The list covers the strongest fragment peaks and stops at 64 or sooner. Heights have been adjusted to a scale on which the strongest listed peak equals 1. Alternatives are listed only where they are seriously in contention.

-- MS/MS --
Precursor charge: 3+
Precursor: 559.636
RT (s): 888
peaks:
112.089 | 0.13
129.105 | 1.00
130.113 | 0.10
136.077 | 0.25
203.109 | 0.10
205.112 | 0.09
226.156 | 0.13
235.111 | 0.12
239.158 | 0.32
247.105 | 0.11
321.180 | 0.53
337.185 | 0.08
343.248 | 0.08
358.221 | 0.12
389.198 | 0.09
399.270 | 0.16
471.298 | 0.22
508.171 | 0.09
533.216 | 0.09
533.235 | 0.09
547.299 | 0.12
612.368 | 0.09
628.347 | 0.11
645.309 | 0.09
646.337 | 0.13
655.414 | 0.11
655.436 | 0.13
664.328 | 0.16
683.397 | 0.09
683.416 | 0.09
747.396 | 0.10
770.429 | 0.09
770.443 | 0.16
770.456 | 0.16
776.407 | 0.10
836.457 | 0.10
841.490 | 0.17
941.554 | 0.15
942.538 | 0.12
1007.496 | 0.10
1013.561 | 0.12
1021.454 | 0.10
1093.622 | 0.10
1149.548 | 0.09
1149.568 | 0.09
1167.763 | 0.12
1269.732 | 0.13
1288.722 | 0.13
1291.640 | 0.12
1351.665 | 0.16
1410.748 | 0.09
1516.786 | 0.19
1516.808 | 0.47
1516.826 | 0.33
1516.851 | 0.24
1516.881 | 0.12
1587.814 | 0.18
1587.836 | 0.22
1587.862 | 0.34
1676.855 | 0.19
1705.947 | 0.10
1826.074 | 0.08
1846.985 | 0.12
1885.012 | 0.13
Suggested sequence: SAAKILADATAKM[Oxidation]VEAA [very strong, 99%]
Modifications: oxidation on M13; Theoretical neutral mass: 1675.8815 Da; Matched intensity: 18%; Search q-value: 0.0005; Organism: Homo sapiens; Measured neutral mass: 1675.886 Da
Ions assigned: 389.198 is y4 | 664.328 is y6 +KM[Oxidation] | 471.298 is b5 | 655.414 is b7 +LA | 770.443 is b8 +D | 841.490 is b9 +A | 942.538 is b10 +T | 1013.561 is b11 +A | 1516.808 is b15 | 1587.836 is b16 +A

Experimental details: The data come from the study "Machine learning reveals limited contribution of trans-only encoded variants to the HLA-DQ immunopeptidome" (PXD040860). The sample material stems from Homo sapiens. Experimental condition: run type: fraction series; strain: IHW09090; material: HLA-homozygous B lymphoblastoid cells; medium: RPMI with 15% fetal bovine serum and sodium pyruvate; extract: HLA-DQ-bound peptides (SPVL3 antibody affinity eluate); fraction: RP-HPLC fraction 24. No digest: the peptides were measured without adding a protease. Instrument: TripleTOF 5600.